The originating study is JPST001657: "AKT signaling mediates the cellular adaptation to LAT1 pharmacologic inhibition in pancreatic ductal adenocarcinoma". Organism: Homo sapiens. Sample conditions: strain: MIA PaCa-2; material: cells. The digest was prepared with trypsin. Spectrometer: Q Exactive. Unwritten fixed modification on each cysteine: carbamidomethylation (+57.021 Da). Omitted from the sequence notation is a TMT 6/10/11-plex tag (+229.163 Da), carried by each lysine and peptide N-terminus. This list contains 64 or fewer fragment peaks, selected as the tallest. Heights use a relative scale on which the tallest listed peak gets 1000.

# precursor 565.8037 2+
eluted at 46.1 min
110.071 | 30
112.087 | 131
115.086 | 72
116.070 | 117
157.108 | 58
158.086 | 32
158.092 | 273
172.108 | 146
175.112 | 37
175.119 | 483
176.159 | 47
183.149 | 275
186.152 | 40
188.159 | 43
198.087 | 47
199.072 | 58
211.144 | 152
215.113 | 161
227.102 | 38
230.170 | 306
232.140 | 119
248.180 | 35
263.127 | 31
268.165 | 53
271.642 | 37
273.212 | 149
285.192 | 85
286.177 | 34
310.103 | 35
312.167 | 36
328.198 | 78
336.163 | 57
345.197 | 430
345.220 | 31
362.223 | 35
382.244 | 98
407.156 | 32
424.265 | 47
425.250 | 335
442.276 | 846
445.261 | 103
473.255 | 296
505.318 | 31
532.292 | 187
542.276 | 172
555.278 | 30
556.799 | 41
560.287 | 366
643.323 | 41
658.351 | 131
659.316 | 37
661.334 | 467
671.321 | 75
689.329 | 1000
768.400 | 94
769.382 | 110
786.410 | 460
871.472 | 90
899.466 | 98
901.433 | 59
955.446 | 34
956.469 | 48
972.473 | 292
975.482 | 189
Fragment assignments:
b4: 689.329
y4: 442.276
y1: 175.119
a4: 661.334
y7: 786.410
b1: 345.197
b3: 560.287
y4-NH3: 425.250
intact tag: 230.170
b2: 473.255
int PL-CO: 183.149
y1-NH3: 158.092
a3: 532.292
b3-H2O: 542.276
y2-NH3: 215.113
int PL: 211.144
Imm-R-NH3: 112.087
y6: 658.351
y2: 232.140
y7-NH3: 769.382
a2: 445.261
b6: 899.466
y7-H2O: 768.400
a6: 871.472
y3-NH3: 328.198
b4-H2O: 671.321
y1-H2O: 157.108
int PLG: 268.165
y4-H2O: 424.265
precursor-H2O 2+: 556.799
int EP: 227.102
y3: 345.220
Proposed sequence: DQSEPLGR - 0.99
Mods: only the fixed ones
Elemental formula: C44[13C]4H80N13[15N]O17
Explained intensity: 78%
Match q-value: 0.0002
Protein's organism: Homo sapiens
Order taken from the database: none